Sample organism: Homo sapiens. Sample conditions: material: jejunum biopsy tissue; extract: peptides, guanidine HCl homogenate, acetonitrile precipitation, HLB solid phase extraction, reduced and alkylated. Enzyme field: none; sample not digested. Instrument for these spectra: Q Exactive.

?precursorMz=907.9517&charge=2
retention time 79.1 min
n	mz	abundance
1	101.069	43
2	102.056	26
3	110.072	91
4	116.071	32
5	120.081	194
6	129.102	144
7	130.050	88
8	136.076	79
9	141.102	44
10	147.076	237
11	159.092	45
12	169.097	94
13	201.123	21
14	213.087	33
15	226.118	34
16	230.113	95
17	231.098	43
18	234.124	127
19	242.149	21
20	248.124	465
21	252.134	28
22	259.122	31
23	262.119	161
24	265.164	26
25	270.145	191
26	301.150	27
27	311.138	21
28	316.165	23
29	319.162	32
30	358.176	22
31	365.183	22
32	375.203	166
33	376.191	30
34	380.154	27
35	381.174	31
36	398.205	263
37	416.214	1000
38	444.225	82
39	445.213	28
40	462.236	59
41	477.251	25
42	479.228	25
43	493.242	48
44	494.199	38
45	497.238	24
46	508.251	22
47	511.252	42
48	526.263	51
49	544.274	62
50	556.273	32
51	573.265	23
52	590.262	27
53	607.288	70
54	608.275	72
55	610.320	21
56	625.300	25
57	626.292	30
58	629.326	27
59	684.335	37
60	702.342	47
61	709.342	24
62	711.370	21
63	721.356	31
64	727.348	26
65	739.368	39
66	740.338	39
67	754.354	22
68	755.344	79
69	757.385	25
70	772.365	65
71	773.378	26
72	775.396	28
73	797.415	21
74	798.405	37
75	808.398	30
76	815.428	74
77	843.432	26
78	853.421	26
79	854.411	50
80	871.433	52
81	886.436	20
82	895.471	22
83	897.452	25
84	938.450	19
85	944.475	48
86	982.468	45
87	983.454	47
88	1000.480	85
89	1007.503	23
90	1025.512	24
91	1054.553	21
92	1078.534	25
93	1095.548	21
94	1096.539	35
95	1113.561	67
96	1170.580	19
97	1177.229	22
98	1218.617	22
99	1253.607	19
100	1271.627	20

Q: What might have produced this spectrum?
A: NFLSYFVELGTQPATQ
Match probability: 0.99

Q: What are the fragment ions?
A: 101.069 imm(Q) | 102.056 imm(E) | 120.081 imm(F) | 130.050 y1-17 | 136.076 imm(Y) | 141.102 PA-28 internal | 147.076 y1 | 169.097 PA internal | 201.123 LS internal | 226.118 QP internal | 230.113 y2-18 | 231.098 y2-17 | 234.124 a2 | 248.124 y2 | 252.134 PAT-18 internal | 262.119 b2 | 270.145 PAT internal | 301.150 y3-18 | 311.138 YF internal | 319.162 y3 | 358.176 b3-17 | 375.203 b3 | 398.205 y4-18 | 416.214 y4 | 444.225 b4-18 | 445.213 b4-17 | 462.236 b4 | 497.238 SYFV internal | 511.252 FLSY internal | 526.263 y5-18 | 544.274 y5 | 607.288 b5-18 | 608.275 b5-17 | 625.300 b5 | 684.335 y7-18 | 702.342 y7 | 754.354 b6-18 | 755.344 b6-17 | 772.365 b6 | 797.415 y8-18 | 798.405 y8-17 | 815.428 y8 | 853.421 b7-18 | 854.411 b7-17 | 871.433 b7 | 944.475 y9 | 982.468 b8-18 | 983.454 b8-17 | 1000.480 b8 | 1095.548 b9-18 | 1096.539 b9-17 | 1113.561 b9 | 1170.580 b10 | 1253.607 b11-18 | 1271.627 b11

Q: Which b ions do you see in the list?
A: b2, b3, b4, b5, b6, b7, b8, b9, b10 and b11.

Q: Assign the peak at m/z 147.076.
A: The signal at m/z 147.076 corresponds to y1, namely the last residue (Q), charge 1+.

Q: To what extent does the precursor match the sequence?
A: The m/z should be 907.9516 in theory, so the error is +0.1 ppm.

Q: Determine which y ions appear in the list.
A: y1, y2, y3, y4, y5, y7, y8 and y9.